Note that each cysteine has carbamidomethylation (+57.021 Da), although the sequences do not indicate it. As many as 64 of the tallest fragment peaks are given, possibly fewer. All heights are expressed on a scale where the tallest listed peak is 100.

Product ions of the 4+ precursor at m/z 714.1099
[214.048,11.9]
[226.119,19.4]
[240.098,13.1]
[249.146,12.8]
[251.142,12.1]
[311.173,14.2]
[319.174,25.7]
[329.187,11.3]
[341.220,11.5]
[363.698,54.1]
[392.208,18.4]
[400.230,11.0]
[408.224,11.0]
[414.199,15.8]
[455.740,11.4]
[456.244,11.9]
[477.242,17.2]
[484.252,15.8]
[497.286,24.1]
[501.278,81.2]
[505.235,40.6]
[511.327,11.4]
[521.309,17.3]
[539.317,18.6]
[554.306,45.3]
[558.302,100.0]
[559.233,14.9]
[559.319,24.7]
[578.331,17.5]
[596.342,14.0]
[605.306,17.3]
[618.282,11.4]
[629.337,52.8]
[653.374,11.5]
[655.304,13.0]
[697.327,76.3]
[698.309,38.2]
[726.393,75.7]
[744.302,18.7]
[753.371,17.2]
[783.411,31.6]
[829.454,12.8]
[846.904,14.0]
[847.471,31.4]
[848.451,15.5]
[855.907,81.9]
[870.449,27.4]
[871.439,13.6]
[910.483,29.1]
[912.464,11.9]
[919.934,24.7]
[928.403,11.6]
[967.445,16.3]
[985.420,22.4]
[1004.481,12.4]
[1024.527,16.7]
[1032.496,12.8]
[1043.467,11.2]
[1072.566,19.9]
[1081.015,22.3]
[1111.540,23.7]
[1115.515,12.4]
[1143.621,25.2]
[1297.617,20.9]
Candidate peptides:
- GLTGPIGPPGPAGAP(ox)GDKGESGPSGPAGPTGAR 0.70
Peak assignments:
mz,ion
226.119,int. GPA
251.142,y5++
311.173,b4-H2O+
329.187,b4+
363.698,y8++
392.208,y9++
408.224,b5-H2O+
414.199,int. P(ox)GDK
484.252,y11++
501.278,y5+
511.327,a6+
521.309,b6-H2O+
539.317,b6+
558.302,y6+
578.331,b7-H2O+
596.342,b7+
629.337,y7+
726.393,y8+
753.371,y26+++
783.411,y9+
829.454,b10-H2O+
846.904,y19-H2O++
847.471,b10+
855.907,y19++
870.449,y10+
919.934,y21++
1024.527,y12+
1032.496,y24++
1072.566,b13+
1081.015,y25++
1111.540,y13+
1143.621,b14+
1297.617,y15+

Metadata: organism=Homo sapiens. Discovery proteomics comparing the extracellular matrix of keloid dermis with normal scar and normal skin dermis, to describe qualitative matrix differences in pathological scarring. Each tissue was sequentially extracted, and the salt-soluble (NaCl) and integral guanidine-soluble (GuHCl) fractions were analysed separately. Sample details: material: dermis (de-epithelialized skin); extract: 4 M guanidine hydrochloride (integral ECM fraction). For digestion, trypsin was used. Which instrument? Q Exactive.